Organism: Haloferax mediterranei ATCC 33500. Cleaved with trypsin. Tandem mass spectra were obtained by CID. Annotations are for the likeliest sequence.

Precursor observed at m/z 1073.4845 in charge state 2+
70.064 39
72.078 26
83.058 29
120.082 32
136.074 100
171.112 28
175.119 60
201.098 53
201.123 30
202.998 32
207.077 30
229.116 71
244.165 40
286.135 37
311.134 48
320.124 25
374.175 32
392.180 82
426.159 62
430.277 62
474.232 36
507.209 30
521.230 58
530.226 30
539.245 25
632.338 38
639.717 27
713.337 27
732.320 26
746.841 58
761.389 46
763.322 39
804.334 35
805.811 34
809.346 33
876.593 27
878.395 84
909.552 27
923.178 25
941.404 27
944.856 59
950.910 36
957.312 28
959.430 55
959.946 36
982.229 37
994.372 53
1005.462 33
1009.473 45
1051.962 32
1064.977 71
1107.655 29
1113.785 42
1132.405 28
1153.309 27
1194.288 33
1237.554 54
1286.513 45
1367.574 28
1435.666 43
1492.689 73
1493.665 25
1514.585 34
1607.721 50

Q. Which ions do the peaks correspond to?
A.
136.074 → imm(Y)
392.180 → b3
1492.689 → y14
1064.977 → parent-NH3(2+)
229.116 → b2
430.277 → y4
175.119 → y1
521.230 → b4-H2O
746.841 → y14(2+)
959.430 → y17(2+)
1237.554 → y11
1607.721 → y15
761.389 → y7
1286.513 → b11
1435.666 → y13
70.064 → imm(P)
632.338 → y6
950.910 → y17-NH3(2+)
374.175 → b3-H2O
120.082 → imm(F)
201.123 → a2
1367.574 → b12-H2O
72.078 → imm(V)
320.124 → internal FDG
539.245 → b4

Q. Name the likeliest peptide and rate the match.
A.
1. EVYFDGPTDDFVESDALAR (prob. 0.99)